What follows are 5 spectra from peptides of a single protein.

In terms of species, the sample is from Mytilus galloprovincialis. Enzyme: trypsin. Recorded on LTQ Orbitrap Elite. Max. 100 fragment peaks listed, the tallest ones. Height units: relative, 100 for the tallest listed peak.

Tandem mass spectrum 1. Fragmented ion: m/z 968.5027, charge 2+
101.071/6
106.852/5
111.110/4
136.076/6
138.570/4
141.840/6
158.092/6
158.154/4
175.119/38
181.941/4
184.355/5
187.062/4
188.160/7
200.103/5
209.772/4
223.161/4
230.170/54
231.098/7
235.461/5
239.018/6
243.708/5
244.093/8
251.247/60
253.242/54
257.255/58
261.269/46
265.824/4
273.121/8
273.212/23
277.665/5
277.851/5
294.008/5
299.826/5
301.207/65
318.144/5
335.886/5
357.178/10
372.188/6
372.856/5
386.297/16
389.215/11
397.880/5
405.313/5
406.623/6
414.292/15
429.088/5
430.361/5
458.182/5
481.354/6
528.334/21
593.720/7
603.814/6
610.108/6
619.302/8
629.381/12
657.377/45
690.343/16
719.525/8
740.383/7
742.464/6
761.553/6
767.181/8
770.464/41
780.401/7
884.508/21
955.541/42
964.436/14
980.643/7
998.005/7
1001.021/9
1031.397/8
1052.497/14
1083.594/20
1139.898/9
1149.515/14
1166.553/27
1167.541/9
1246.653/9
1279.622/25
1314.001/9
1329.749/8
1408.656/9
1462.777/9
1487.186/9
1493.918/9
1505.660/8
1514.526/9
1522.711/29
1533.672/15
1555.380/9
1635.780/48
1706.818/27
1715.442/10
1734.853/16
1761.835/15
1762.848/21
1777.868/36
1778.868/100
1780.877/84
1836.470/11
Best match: [+229.1629]-AINELNAQYATEVDR (prob. 99%)
Explained peaks: 101.071 Imm-Q, 136.076 Imm-Y, 158.092 y1-NH3, 175.119 y1, 230.170 cleaved tag, 273.121 y2-NH3, 273.212 a1, 301.207 b1, 357.178 internal INE, 372.188 y3-NH3, 386.297 a2, 389.215 y3, 414.292 b2, 528.334 b3, 619.302 y5, 629.381 a4, 657.377 b4, 690.343 y6, 742.464 a5, 770.464 b5, 884.508 b6, 955.541 b7, 964.436 y8-NH3, 1052.497 y9, 1083.594 b8, 1149.515 y10-NH3, 1166.553 y10, 1246.653 b9, 1279.622 y11, 1408.656 y12, 1505.660 y13-NH3, 1522.711 y13, 1635.780 y14

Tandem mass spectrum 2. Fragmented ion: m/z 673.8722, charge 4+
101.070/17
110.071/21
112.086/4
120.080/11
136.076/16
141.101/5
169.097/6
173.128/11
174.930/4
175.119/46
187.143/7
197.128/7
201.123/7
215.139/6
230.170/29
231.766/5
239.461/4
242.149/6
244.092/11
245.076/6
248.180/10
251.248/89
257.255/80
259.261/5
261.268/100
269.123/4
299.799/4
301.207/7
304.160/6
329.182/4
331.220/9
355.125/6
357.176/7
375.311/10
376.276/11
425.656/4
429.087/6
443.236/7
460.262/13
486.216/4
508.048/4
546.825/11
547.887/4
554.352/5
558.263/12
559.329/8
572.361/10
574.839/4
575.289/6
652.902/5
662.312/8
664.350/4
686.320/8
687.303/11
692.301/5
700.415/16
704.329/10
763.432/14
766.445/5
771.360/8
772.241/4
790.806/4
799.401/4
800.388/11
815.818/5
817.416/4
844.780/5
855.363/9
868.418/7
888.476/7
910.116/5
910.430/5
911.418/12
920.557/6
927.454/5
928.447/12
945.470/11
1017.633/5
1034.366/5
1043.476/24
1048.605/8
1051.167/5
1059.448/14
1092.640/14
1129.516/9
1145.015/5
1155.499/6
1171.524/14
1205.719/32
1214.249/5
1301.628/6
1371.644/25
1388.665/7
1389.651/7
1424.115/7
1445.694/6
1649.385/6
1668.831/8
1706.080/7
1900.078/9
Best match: [+229.1629]-AK[+229.1629]FDATLVSLQDQLEDERR (prob. 99%)
Explained peaks: 101.070 Imm-Q, 112.086 Imm-R-NH3, 120.080 Imm-F, 175.119 y1, 230.170 cleaved tag, 301.207 b1, 329.182 internal SLQ, 331.220 y2, 357.176 internal LQD, 443.236 y3-NH3, 460.262 y3, 486.216 internal DQLE, 546.825 b6++, 558.263 y4-NH3, 575.289 y4, 652.902 b8++, 686.320 y5-H2O, 687.303 y5-NH3, 704.329 y5, 799.401 y6-H2O, 800.388 y6-NH3, 817.416 y6, 920.557 b4, 927.454 y7-H2O, 928.447 y7-NH3, 945.470 y7, 1043.476 y8-NH3, 1092.640 b6, 1171.524 y9-NH3, 1205.719 b7, 1301.628 y10, 1371.644 y11-NH3, 1388.665 y11

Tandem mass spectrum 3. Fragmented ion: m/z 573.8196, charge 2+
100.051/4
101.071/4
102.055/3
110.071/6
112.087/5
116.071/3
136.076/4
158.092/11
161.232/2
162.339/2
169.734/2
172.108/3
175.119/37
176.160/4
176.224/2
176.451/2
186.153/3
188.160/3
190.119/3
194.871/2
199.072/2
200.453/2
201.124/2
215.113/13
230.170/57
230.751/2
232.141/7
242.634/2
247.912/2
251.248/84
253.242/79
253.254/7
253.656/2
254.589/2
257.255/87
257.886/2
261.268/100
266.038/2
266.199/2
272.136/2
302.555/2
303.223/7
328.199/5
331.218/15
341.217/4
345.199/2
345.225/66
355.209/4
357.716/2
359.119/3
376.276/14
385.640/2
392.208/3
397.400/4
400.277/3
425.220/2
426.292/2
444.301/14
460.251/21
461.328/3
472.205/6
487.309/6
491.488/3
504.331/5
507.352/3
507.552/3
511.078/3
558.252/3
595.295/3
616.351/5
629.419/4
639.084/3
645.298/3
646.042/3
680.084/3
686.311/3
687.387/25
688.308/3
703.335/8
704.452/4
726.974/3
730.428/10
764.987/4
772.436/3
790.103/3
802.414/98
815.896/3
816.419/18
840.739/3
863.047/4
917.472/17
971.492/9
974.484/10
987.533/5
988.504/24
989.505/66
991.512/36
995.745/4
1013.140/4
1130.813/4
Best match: [+229.1629]-TLQDDIGR (prob. 99%)
Explained peaks: 101.071 Imm-Q, 112.087 Imm-R-NH3, 158.092 y1-NH3, 175.119 y1, 215.113 y2-NH3, 230.170 cleaved tag, 232.141 y2, 303.223 a1, 328.199 y3-NH3, 331.218 b1, 345.225 y3, 359.119 internal QDD, 426.292 b2-H2O, 444.301 b2, 460.251 y4, 472.205 internal LQDD, 558.252 y5-NH3, 686.311 y6-NH3, 687.387 b4, 703.335 y6, 802.414 b5, 816.419 y7

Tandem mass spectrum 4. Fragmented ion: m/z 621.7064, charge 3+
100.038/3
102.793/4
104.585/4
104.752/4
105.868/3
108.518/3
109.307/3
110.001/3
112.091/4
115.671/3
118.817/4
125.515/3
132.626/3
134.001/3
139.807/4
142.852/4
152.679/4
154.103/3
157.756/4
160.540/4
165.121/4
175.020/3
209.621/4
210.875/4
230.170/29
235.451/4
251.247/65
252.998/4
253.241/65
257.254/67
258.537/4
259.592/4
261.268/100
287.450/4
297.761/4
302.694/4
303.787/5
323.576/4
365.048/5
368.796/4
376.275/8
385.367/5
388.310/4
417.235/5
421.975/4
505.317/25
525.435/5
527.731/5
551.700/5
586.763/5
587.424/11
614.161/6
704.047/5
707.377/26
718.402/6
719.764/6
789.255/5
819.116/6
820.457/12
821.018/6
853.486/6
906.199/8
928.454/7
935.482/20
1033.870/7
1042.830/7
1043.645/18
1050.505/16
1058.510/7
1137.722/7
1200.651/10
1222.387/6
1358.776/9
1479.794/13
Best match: [+229.1629]-K[+229.1629]IIDDLSDEK[+229.1629] (prob. 99%)
Explained peaks: 230.170 cleaved tag, 376.275 y1, 505.317 y2, 587.424 b1, 707.377 y4, 820.457 y5, 935.482 y6, 1043.645 b5, 1050.505 y7, 1358.776 b8

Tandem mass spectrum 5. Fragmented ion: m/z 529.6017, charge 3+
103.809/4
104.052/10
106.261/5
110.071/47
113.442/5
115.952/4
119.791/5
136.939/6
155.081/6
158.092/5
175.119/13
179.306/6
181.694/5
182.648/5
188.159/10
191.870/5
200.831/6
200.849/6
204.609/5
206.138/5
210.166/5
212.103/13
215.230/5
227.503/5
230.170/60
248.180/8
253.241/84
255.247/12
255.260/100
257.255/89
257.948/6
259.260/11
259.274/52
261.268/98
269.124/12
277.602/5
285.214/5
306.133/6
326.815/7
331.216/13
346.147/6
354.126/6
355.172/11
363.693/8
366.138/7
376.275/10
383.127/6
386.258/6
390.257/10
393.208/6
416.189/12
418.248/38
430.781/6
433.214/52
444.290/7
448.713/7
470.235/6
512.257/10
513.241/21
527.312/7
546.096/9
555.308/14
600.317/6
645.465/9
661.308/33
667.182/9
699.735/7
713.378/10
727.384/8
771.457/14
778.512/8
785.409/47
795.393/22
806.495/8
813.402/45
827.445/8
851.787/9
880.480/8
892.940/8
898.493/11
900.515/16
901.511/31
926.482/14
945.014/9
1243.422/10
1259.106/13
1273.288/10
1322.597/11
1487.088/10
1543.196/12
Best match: [+229.1629]-TSHGGGSIMPGGGSR (prob. 99%)
Explained peaks: 104.052 Imm-M, 110.071 Imm-H, 158.092 y1-NH3, 175.119 y1, 212.103 internal PGG, 230.170 cleaved tag, 269.124 internal PGGG, 331.216 b1, 363.693 b6++, 390.257 a2, 416.189 y5-NH3, 418.248 b2, 433.214 y5, 512.257 y6-H2O, 513.241 y6-NH3, 527.312 a3, 555.308 b3, 661.308 y7, 785.409 a7, 795.393 b7-H2O, 813.402 b7, 898.493 a8, 926.482 b8

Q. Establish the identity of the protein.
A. Uncharacterized protein (MGAL_10B077567, A0A8B6HIW0).

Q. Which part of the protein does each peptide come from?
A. TSHGGGSIMPGGGSR (28-42), KIIDDLSDEK (140-149), AKFDATLVSLQDQLEDERR (150-168), TLQDDIGR (221-228), AINELNAQYATEVDR (291-305).

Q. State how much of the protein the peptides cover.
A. Sequence coverage: 67/599 residues, 11%.